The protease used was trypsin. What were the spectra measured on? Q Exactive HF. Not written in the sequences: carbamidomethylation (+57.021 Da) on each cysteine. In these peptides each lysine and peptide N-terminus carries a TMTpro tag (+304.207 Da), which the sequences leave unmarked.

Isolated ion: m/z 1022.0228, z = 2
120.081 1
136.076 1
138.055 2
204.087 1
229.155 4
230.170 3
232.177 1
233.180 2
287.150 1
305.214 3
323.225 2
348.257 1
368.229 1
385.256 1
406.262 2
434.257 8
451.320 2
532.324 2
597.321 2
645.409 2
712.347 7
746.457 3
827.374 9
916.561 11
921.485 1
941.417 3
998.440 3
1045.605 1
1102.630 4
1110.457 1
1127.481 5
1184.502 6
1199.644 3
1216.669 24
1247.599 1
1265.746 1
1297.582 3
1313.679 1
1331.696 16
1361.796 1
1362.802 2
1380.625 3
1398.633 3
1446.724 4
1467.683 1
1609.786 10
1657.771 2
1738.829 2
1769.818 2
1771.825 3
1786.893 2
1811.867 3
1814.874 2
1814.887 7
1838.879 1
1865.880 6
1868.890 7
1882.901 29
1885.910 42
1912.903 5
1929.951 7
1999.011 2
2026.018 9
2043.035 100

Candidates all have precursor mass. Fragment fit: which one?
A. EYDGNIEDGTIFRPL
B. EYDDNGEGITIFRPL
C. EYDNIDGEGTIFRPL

Which one? B, EYDDNGEGITIFRPL.

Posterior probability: 0.99
Fragment assignments:
immonium F 120.081
immonium Y 136.076
y2 229.155
cleaved tag 305.214
y3-17 368.229
y3 385.256
a1 406.262
b1 434.257
y4 532.324
b2 597.321
y5 645.409
b3 712.347
y6 746.457
b4 827.374
y8 916.561
b5 941.417
b6 998.440
y9 1045.605
y10 1102.630
b7-17 1110.457
b7 1127.481
b8 1184.502
y11-17 1199.644
y11 1216.669
b9 1297.582
y12-18 1313.679
y12 1331.696
b10-18 1380.625
b10 1398.633
y13 1446.724
y14 1609.786
a13 1786.893
b13 1814.887
precursor 2043.035